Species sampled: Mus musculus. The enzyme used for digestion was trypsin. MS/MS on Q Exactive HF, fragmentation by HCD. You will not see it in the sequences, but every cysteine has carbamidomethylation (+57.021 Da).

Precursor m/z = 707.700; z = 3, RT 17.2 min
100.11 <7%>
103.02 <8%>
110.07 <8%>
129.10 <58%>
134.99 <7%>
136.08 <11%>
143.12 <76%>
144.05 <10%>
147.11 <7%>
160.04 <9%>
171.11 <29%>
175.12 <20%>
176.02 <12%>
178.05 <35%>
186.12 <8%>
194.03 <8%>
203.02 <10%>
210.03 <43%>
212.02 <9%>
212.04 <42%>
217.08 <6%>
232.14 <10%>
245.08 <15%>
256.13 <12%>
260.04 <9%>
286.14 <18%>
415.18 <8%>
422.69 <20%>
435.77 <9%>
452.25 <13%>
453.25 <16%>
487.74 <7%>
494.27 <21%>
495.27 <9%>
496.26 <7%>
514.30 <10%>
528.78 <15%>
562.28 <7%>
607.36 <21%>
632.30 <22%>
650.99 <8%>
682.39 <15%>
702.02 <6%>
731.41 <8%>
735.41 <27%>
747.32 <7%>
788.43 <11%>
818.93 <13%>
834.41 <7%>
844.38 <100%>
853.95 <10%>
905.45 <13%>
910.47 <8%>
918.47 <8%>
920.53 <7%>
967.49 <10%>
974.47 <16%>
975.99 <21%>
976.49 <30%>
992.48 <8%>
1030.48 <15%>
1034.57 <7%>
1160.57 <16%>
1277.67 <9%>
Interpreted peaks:
* 143.12 = a2
* 976.49 = y17(2+)+i
* 171.11 = b2
* 735.41 = y6
* 607.36 = y5
* 975.99 = y17(2+)
* 494.27 = y4
* 175.12 = y1
* 286.14 = b3
* 452.25 = y8-17(2+)
* 136.08 = immonium Y
* 788.43 = y14(2+)
* 853.95 = y15(2+)
* 232.14 = y2
* 415.18 = b4
* 731.41 = y13(2+)
* 918.47 = y16(2+)
* 650.99 = y17(3+)
* 920.53 = y8
* 1034.57 = y9
* 702.02 = p-17(3+)
Candidate peptides:
#1 AVDEMNGKELNGKQIYVGR - 0.99
Monoisotopic mass: 2120.0684 Da; Explained intensity: 35%; Cleavages seen: 12 of 18; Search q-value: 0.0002